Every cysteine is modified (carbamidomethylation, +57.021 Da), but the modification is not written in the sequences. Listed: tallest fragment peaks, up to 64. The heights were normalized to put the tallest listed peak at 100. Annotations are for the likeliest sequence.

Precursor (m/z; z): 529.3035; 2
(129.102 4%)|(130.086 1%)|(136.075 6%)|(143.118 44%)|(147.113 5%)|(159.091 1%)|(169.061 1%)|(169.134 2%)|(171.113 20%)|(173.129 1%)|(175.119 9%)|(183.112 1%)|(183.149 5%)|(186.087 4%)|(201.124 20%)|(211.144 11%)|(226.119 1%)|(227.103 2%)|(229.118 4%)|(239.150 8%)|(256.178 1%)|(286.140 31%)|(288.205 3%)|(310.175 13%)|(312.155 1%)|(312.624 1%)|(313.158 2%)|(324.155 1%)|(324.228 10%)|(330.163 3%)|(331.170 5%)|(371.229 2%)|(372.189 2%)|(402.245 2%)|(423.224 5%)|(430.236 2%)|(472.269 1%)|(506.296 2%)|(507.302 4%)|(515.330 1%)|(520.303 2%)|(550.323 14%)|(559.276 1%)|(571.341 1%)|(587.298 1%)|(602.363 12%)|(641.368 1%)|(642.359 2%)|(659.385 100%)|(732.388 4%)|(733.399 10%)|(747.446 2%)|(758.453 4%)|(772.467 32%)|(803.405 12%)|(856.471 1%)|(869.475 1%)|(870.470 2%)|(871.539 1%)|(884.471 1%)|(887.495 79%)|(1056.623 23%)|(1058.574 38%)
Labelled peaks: 659.385 y6+; 887.495 y8+; 143.118 a2+; 772.467 y7+; 286.140 b3+; 171.113 b2+; 201.124 int. ID-CO; 602.363 y5+; 175.119 y1+; 229.118 int. ID; 288.205 y2+; 520.303 precursor-H2O++; 870.470 y8-NH3+; 642.359 y6-NH3+; 372.189 int. IGSN; 515.330 y4+; 641.368 y6-H2O+
First choice: GIDIGSNLIR, 0.99
PTMs: none
Precursor mass error: -0.3 ppm
Intensity explained: 62%
Cleavages seen: 7 of 9

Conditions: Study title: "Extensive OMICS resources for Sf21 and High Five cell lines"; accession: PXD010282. Species in the dataset: Spodoptera frugiperda and Trichoplusia ni. Sample details: strain: High Five; material: cells; extract: tryptic peptides, high pH reversed-phase prefractionated; method: MaxQuant Andromeda peak list, HCD FTMS. Proteins were subjected to digestion with trypsin. Fragment m/z values are singly charged equivalents where a charge could be assigned, and as recorded otherwise.